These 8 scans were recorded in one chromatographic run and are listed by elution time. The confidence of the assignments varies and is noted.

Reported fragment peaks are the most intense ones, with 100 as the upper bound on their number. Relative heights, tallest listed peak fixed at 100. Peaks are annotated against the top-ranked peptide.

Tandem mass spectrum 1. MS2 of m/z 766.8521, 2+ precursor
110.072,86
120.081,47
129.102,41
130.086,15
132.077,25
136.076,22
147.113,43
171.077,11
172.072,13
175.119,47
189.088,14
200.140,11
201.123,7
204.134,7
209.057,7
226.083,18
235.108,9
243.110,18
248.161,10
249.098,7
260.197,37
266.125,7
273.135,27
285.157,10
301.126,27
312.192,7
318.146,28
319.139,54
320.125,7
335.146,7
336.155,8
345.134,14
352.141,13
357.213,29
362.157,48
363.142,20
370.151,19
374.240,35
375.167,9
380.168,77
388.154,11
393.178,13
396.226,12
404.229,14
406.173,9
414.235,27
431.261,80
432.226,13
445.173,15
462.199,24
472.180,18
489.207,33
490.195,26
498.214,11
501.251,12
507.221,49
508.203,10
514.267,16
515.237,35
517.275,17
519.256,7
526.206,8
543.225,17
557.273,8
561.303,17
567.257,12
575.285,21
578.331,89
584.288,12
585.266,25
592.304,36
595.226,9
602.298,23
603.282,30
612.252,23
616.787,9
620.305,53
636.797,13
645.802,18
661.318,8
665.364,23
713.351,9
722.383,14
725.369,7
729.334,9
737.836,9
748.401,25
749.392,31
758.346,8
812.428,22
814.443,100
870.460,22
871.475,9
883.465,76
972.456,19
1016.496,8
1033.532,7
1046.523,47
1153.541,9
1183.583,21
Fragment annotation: y1 +R = 175.119 | y4 +NVE = 517.275 | y9 = 1153.541 | y10²⁺ +H = 645.802 | b2 +NQ = 243.110 | b3 +H = 380.168 | b4 +Y = 543.225 | y7-H2O = 812.428 | y8-H2O = 972.456 | y10-H2O²⁺ = 636.797 | b2-NH3 = 226.083 | b3-H2O = 362.157 | b3-NH3 = 363.142 | b4-NH3 = 526.206 | a4 = 515.237 | precursor-NH3²⁺ = 758.346 | internal-TVNV = 414.235 | imm(H) = 110.072 | imm(Y) = 136.076
Leading candidate: NQHYC(cam)P(ox)TVNVER
Estimated confidence: 40%
Other candidates: none

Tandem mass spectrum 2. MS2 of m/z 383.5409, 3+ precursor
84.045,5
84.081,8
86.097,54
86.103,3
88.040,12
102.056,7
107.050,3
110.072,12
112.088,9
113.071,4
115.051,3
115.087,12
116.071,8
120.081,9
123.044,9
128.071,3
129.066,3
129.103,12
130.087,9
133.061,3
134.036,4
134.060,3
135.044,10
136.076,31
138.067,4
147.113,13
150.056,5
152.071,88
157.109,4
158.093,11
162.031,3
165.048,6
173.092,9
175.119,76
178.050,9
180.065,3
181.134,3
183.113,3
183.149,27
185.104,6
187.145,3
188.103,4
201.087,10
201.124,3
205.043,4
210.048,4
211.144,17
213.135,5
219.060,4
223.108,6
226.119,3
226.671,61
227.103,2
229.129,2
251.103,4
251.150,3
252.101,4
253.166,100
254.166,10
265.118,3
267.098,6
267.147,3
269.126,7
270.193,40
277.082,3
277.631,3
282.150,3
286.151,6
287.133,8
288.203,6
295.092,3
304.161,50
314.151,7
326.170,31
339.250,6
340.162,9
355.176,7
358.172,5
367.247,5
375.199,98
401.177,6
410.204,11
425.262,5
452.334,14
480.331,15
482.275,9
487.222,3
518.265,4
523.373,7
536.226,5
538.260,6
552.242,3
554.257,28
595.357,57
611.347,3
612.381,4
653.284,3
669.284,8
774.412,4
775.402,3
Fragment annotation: none made
Leading candidate: none found

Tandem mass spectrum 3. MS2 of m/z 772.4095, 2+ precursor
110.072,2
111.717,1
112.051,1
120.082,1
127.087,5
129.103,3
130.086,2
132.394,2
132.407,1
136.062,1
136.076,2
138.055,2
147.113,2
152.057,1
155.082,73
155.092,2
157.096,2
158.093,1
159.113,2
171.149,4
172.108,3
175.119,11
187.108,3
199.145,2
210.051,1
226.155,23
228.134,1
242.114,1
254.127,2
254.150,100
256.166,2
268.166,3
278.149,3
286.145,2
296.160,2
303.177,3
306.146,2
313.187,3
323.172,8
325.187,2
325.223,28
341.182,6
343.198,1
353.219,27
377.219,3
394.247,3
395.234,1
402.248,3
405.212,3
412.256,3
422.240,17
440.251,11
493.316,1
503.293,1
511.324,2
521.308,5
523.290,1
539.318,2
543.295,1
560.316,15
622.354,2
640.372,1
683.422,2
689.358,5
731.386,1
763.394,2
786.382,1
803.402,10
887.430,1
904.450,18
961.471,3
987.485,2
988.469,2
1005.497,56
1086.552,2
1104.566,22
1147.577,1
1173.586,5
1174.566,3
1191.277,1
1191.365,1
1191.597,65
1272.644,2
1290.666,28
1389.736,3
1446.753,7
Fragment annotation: y1 +R = 175.119 | y2 +Q = 303.177 | y3 +V = 402.248 | y4 +T = 503.293 | y5 +G = 560.316 | y6 +E = 689.358 | y7 +N = 803.402 | y8 +T = 904.450 | y9 +T = 1005.497 | y10 +V = 1104.566 | y11 +S = 1191.597 | y12 +V = 1290.666 | y13 +V = 1389.736 | y14 +G = 1446.753 | b2 +PG = 155.082 | b3 +V = 254.150 | b4 +V = 353.219 | b5 +S = 440.251 | b6 +V = 539.318 | b7 +T = 640.372 | y1-NH3 = 158.093 | y5-NH3 = 543.295 | y7-NH3 = 786.382 | y8-NH3 = 887.430 | y9-H2O = 987.485 | y9-NH3 = 988.469 | y10-H2O = 1086.552 | y11-H2O = 1173.586 | y11-NH3 = 1174.566 | y12-H2O = 1272.644 | b5-H2O = 422.240 | b6-H2O = 521.308 | b7-H2O = 622.354 | a2 = 127.087 | a3 = 226.155 | a4 = 325.223 | a5 = 412.256 | a6 = 511.324 | internal-GV-CO = 129.103 | internal-GV = 157.096 | internal-VS-CO = 159.113 | internal-VV-CO = 171.149 | internal-VS = 187.108 | internal-VV = 199.145 | internal-VQ = 228.134 | internal-GVV = 256.166 | internal-GVVS = 343.198
Leading candidate: PGVVSVTTNEGTVQR
Estimated confidence: 99%
Other candidates: none
Molecular formula: C64H110N20O24 | Calculated monoisotopic mass: 1542.8002 Da | Bond coverage: 14 of 14 | Order not shown by the fragments: none

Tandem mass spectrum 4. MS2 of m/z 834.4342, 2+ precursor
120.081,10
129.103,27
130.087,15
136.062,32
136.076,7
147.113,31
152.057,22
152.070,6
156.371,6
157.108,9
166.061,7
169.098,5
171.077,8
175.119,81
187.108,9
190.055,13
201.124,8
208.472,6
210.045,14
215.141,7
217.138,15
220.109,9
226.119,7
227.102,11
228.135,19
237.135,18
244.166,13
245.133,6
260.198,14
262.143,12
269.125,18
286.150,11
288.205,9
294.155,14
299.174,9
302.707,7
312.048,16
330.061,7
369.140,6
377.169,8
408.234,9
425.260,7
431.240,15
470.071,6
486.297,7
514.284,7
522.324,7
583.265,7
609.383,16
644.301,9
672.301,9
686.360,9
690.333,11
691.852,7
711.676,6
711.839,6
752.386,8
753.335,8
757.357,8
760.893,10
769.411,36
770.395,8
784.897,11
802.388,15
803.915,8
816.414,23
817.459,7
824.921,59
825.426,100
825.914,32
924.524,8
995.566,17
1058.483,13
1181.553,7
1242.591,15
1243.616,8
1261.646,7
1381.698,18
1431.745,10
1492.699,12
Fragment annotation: y1 +R = 175.119 | y2 +L = 288.205 | y3 +H = 425.260 | y5 +AI = 609.383 | y8 +VSE = 924.524 | y9 +A = 995.566 | y12 +QEE = 1381.698 | y13²⁺ +R = 769.411 | b2 +ER = 286.150 | b5 +QEE = 672.301 | b9 = 1058.483 | b11 +AI = 1242.591 | b12²⁺ +H = 690.333 | y1-H2O = 157.108 | y3-NH3 = 408.234 | y13-NH3²⁺ = 760.893 | b2-NH3 = 269.125 | a5 = 644.301 | precursor-H2O²⁺ = 824.921 | precursor-NH3²⁺ = 825.426
Leading candidate: ERQEEAVSEAIHLR as its M+1 isotope
Estimated confidence: 99%
Other candidates: none
Molecular formula: C69H115N23O25 | Calculated monoisotopic mass: 1665.8434 Da | Bond coverage: 8 of 13 | Order not shown by the fragments: Q3-E5, V7-E9, A10-I11

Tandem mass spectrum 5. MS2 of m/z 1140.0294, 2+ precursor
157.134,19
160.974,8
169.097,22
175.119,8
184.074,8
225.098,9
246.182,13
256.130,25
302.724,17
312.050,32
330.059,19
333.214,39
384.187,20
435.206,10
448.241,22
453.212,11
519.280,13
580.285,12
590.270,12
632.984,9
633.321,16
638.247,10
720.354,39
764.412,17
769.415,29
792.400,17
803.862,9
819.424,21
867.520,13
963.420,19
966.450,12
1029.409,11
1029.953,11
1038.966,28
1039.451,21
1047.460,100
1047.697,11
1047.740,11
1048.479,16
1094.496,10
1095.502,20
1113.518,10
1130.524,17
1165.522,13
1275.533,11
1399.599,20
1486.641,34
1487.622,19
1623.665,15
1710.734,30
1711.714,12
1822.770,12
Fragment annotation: y2 +VK = 246.182 | y3 +S = 333.214 | y4 +D = 448.241 | y5 +A = 519.280 | y6 +N = 633.321 | y7 +S = 720.354 | y8 +V = 819.424 | y10 +C(cam)D = 1094.496 | y11 +A = 1165.522 | y13 +SF = 1399.599 | y14 +S = 1486.641 | y16 +SH = 1710.734 | y18²⁺ +SQ = 963.420 | y20²⁺ +PA = 1047.460 | b8 = 792.400 | b10 +SS = 966.450 | b11 +F = 1113.518 | y20-NH3²⁺ = 1038.966 | b11-H2O = 1095.502 | a2 = 157.134 | precursor-H2O²⁺ = 1130.524 | internal-PA = 169.097 | internal-SH = 225.098 | internal-PAS = 256.130 | internal-PASQ = 384.187
Leading candidate: ALPASQSHSSFAC(cam)DVSNADSVK as its M+1 isotope
Estimated confidence: 99%
Other candidates: none
Molecular formula: C94H148N28O36S | Calculated monoisotopic mass: 2277.0332 Da | Bond coverage: 15 of 21 | Order not shown by the fragments: A1-L2, P3-A4, S5-Q6, S7-H8, C13-D14, V21-K22

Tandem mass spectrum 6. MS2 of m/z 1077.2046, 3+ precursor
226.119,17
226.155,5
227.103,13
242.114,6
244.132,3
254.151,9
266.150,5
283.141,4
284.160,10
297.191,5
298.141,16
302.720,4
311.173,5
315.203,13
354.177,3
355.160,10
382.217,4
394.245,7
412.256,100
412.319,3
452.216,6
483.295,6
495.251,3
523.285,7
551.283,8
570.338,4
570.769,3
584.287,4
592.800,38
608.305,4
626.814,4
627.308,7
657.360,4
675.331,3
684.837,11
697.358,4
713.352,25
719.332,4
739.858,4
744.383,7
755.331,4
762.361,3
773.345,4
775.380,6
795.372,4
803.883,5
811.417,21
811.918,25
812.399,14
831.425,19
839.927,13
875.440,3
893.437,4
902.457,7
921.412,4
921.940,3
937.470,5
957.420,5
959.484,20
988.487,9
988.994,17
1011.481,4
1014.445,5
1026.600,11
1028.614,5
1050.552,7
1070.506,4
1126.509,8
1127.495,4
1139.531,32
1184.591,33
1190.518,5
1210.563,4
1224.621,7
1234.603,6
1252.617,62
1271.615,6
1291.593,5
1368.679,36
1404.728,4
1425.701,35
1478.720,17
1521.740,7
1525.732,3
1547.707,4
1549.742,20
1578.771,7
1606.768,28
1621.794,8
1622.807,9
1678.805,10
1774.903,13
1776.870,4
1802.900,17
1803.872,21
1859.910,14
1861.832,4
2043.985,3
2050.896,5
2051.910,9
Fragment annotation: y3 +PAK = 315.203 | y4 +P = 412.256 | y5 +A = 483.295 | y7 +SS = 657.360 | y8 +S = 744.383 | y9 +S = 831.425 | y10 +A = 902.457 | y11 +G = 959.484 | y13 +PQ = 1184.591 | y13²⁺ = 592.800 | y14 +S = 1271.615 | y15 +P = 1368.679 | y15²⁺ = 684.837 | y16 +G = 1425.701 | y16²⁺ = 713.352 | y18 +PV = 1621.794 | y18²⁺ = 811.417 | y19²⁺ +G = 839.927 | y20²⁺ +A = 875.440 | y22²⁺ +PE = 988.487 | b7 = 697.358 | b8 +D = 812.399 | b11 +PTE = 1139.531 | b12 +L = 1252.617 | b12²⁺ = 626.814 | b13²⁺ +P = 675.331 | b14 +E = 1478.720 | b14²⁺ = 739.858 | b15 +A = 1549.742 | b15²⁺ = 775.380 | b16 +G = 1606.768 | b16²⁺ = 803.883 | b18 +PV = 1802.900 | b19 +G = 1859.910 | b21 +PS = 2043.985 | y3-H2O = 297.191 | y4-H2O = 394.245 | y12-NH3 = 1070.506 | y13-NH3²⁺ = 584.287 | y14-H2O²⁺ = 627.308 | b3-H2O = 298.141 | b4-H2O = 355.160 | b5-H2O = 452.216 | b8-NH3 = 795.372 | b12-H2O = 1234.603 | b18-NH3²⁺ = 893.437 | b19-NH3²⁺ = 921.940 | a12 = 1224.621 | a16 = 1578.771 | a18 = 1774.903 | internal-PQ = 226.119 | internal-PE = 227.103 | internal-GPS = 242.114 | internal-GPV = 254.151 | internal-APP = 266.150 | internal-PQG = 283.141 | internal-GPVG = 311.173 | internal-PQGA = 354.177 | internal-GPAR = 382.217 | internal-PEAGPV = 551.283 | y18²⁺ isotope = 811.918 | y22²⁺ isotope = 988.994 | y18 isotope = 1622.807
Leading candidate: SDIGPARDPTELPEAGPVGPSPQGASSSSAPPAK as its M+2 isotope
Estimated confidence: 99%
Other candidates: none
Molecular formula: C137H219N39O51 | Calculated monoisotopic mass: 3226.5742 Da | Bond coverage: 20 of 33 | Order not shown by the fragments: S1-R7, P9-E11, P17-V18, P22-Q23, P32-K34

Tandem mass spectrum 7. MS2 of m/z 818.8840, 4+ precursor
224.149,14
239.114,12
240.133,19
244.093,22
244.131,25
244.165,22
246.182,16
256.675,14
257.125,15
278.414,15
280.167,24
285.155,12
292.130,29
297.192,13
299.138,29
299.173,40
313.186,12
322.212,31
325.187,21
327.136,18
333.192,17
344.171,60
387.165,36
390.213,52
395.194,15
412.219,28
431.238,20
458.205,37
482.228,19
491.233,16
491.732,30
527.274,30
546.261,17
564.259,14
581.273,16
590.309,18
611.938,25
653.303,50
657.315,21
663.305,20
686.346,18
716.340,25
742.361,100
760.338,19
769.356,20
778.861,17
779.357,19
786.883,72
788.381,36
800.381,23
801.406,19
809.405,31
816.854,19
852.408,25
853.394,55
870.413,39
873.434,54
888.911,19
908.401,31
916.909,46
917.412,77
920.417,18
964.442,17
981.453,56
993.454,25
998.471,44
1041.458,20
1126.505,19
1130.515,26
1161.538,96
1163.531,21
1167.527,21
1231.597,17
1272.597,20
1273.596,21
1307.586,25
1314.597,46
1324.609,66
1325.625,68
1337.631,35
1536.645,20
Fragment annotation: y2 +WK = 333.192 | y3 +G = 390.213 | y4 +H = 527.274 | y7 +GGT = 742.361 | y8 +Q = 870.413 | y9 +Q = 998.471 | y10 +Y = 1161.538 | y10²⁺ = 581.273 | y11 +Y = 1324.609 | y17²⁺ = 920.417 | b4 = 412.219 | b18²⁺ = 916.909 | y8-H2O = 852.408 | y8-NH3 = 853.394 | y9-NH3 = 981.453 | y9-NH3²⁺ = 491.233 | y11-NH3 = 1307.586 | b3-H2O = 280.167 | b4-NH3 = 395.194 | b15-H2O²⁺ = 778.861 | b15-NH3²⁺ = 779.357 | b18-NH3²⁺ = 908.401 | b19-H2O²⁺ = 964.442 | internal-NGI = 285.155 | internal-PIN = 325.187 | y9-NH3²⁺ isotope = 491.732 | b18²⁺ isotope = 917.412
Leading candidate: SPINEMSSDRVVDSGSNGIYYQQGGTHGWK as its M+3 isotope
Estimated confidence: 90%
Other candidates: none
Molecular formula: C139H209N41O49S | Calculated monoisotopic mass: 3268.4844 Da | Bond coverage: 11 of 29 | Order not shown by the fragments: S1-N4, E5-D13, S14-G18, G24-T26, W29-K30

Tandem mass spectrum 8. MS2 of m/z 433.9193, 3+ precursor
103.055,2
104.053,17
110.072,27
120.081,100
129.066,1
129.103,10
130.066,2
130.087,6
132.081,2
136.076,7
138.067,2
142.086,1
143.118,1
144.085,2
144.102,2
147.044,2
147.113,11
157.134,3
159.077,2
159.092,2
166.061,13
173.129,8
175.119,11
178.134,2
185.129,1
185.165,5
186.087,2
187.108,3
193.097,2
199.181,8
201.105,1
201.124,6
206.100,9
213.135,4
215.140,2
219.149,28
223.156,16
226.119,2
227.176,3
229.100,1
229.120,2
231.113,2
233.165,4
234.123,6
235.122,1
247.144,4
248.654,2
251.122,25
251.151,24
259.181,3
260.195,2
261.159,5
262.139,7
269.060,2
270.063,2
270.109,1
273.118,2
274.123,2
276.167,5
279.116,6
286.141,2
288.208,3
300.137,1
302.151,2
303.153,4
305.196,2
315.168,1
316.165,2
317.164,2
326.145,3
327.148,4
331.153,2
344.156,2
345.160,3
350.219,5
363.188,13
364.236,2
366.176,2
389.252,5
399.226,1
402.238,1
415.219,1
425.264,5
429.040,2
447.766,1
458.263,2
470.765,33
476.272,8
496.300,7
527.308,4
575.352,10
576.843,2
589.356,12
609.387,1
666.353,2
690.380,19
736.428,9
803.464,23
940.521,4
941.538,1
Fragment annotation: y1 +R = 175.119 | y2 +T = 276.167 | y3 +I = 389.252 | y4 +K(cm) = 575.352 | y5 +D = 690.380 | y6 +I = 803.464 | y6²⁺ = 402.238 | y7 +H = 940.521 | y7²⁺ = 470.765 | y8²⁺ +I = 527.308 | y9²⁺ +V = 576.843 | b2 +FV = 247.144 | a2 = 219.149 | internal-ID-CO = 201.124 | internal-IT = 215.140 | internal-IH-CO = 223.156 | internal-ID = 229.120 | internal-IH = 251.151 | internal-VIH = 350.219 | internal-IHI = 364.236 | internal-HID = 366.176 | internal-IDK(cm) = 415.219 | imm(H) = 110.072 | imm(F) = 120.081
Leading candidate: FVIHIDK(cm)ITR
Estimated confidence: 75%
Other candidates: none

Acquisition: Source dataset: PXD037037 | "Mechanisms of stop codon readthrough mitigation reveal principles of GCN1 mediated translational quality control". Organisms in this study: Caenorhabditis elegans and Homo sapiens. Cleavage enzyme: trypsin. Instrument: Q Exactive HF, HCD.